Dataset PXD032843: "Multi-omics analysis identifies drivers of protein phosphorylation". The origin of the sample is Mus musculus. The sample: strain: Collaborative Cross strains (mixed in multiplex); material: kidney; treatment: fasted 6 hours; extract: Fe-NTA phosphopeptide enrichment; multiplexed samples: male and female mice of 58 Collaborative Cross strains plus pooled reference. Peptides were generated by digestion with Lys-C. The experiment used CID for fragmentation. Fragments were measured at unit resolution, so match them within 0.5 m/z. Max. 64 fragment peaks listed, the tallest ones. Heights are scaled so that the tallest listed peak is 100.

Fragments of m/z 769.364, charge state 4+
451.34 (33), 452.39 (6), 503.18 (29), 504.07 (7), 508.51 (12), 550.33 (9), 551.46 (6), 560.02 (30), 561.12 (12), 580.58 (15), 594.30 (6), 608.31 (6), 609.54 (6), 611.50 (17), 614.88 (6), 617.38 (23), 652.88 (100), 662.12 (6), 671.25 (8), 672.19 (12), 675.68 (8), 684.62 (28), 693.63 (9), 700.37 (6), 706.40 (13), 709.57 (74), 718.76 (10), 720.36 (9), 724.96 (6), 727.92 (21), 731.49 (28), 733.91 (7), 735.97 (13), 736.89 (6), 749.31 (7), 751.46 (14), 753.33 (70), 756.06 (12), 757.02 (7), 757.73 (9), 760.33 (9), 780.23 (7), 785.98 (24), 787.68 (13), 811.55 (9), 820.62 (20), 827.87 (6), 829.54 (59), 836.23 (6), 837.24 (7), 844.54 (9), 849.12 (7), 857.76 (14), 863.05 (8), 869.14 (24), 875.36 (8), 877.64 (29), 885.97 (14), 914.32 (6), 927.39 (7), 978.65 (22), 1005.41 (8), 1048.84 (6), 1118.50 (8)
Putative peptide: (tmtpro)-PMGTDQAIDALSSDFTC(cam)SS(ph)PTGK(tmtpro)
Reliability: moderate
Also possible: (tmtpro)-PMGTDQAIDALSSDFTC(cam)S(ph)SPTGK(tmtpro) (very weak); (tmtpro)-PMGTDQAIDALSSDFT(ph)C(cam)SSPTGK(tmtpro) (very weak)
These differ only in where the modification sits.
Protein match: Calpastatin (Cast, P51125)
Position in protein: 306-328
Measured neutral mass: 3073.427 Da
Annotation, assuming the first:
mz,ion
451.34,y1
452.39,y1 iso1
508.51,y2
560.02,b8++
611.50,y8++
652.88,b10++
706.40,y4
709.57,b11++
753.33,b12++
785.98,y11++
829.54,y12++
885.97,y13++
1005.41,b7
1118.50,b8